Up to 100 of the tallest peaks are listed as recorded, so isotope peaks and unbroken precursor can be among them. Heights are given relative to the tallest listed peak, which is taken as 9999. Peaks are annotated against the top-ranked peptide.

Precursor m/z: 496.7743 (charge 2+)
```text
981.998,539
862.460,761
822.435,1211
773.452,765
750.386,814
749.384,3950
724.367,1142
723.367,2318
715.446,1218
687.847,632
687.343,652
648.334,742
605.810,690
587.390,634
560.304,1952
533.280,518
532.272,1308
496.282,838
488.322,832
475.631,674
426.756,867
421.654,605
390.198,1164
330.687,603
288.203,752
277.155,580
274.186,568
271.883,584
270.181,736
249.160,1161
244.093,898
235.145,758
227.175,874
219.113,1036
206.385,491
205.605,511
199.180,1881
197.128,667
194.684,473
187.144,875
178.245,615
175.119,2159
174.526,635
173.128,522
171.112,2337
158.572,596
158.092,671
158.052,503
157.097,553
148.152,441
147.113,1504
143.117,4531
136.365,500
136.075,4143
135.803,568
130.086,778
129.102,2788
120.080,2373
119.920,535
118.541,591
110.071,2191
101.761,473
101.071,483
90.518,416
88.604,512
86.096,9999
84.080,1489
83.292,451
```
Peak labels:
147.113 y1 +K
390.198 y3 +NE
560.304 y5 +GI
723.367 y6 +Y
822.435 y7 +V
171.112 b2 +GI
270.181 b3 +V
129.102 y1-H2O
130.086 y1-NH3
143.117 a2
84.080 K-NH3 immonium
86.096 L/I immonium
136.075 Y immonium
724.367 y6 isotope
Peptide matches:
1) GIVYGINEK (confident)
Chemical formula: C45H73N11O14 | Mass error: +0.2 ppm | Share of listed intensity explained: 44% | Bond coverage: 5 of 8 | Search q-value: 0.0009 | Observed mass: 991.534 Da

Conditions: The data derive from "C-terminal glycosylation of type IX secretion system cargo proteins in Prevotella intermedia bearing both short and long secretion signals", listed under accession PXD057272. In terms of species, the sample is from Prevotella intermedia ATCC 25611 = DSM 20706. Conditions of this sample: strain: ATCC 25611; medium: brain-heart infusion and tryptic soy broth with hemin, vitamin K and cysteine; time: 24 h growth. Proteins were subjected to digestion with trypsin. Spectra were acquired on Orbitrap Fusion Lumos.